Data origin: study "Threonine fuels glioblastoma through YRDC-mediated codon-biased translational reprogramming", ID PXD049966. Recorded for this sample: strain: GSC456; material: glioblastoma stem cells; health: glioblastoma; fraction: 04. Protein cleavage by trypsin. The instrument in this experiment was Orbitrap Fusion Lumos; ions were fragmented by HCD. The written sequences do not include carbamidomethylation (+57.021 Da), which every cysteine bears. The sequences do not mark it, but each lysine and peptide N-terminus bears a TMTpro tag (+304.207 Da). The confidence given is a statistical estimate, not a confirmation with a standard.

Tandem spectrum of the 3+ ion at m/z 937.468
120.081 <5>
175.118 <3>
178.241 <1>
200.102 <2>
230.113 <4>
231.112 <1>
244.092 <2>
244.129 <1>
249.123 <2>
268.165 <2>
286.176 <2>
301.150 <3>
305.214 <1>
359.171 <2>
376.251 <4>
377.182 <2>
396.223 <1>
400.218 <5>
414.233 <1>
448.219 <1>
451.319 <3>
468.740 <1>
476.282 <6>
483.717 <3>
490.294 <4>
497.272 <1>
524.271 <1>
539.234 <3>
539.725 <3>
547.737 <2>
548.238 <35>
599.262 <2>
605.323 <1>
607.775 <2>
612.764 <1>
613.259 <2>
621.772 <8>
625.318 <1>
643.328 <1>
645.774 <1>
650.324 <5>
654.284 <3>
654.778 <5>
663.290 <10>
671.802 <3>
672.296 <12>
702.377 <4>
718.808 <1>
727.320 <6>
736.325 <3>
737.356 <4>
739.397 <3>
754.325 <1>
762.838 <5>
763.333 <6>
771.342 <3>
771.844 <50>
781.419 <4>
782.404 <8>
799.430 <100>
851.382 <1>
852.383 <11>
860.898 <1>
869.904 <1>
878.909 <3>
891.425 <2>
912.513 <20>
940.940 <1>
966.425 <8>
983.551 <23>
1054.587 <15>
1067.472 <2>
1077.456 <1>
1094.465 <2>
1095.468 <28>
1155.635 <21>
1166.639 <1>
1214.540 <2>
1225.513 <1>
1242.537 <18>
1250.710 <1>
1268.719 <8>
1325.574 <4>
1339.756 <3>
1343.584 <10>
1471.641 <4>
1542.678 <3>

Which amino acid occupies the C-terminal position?
Arginine (R).

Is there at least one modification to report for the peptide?
None.

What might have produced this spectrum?
  ANCSDNEFTQALTAAIPPESLTR (99%)

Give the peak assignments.
175.118 → y1
476.282 → y4
605.323 → y5
702.377 → y6
799.430 → y7
400.218 → y7^2
912.513 → y8
983.551 → y9
1054.587 → y10
1155.635 → y11
1268.719 → y12
1339.756 → y13
376.251 → b1
490.294 → b2
650.324 → b3
737.356 → b4
852.383 → b5
966.425 → b6
1095.468 → b7
1242.537 → b8
1343.584 → b9
1471.641 → b10
1542.678 → b11
781.419 → y7-H2O
782.404 → y7-NH3
1250.710 → y12-H2O
1077.456 → b7-H2O
1225.513 → b8-NH3
1325.574 → b9-H2O
1067.472 → a7
1214.540 → a8
200.102 → int QA
230.113 → int TQ
231.112 → int FT-H2O
244.092 → int NE
244.129 → int TAA
249.123 → int FT
268.165 → int ALT-H2O
286.176 → int ALT
301.150 → int TQA
359.171 → int FTQ-H2O
377.182 → int FTQ
414.233 → int TQAL
448.219 → int FTQA
524.271 → int PPESL
625.318 → int PPESLT
120.081 → immonium F
305.214 → cleaved tag

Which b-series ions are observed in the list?
b1, b2, b3, b4, b5, b6, b7, b8, b9, b10 and b11.

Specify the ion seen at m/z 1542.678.
That peak, m/z 1542.678, is b11: the first 11 residues (ANCSDNEFTQA), charge 1+.

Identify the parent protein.
MICOS complex subunit MIC60 (IMMT, Q16891), residues 601 to 623.

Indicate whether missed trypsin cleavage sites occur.
No missed cleavages.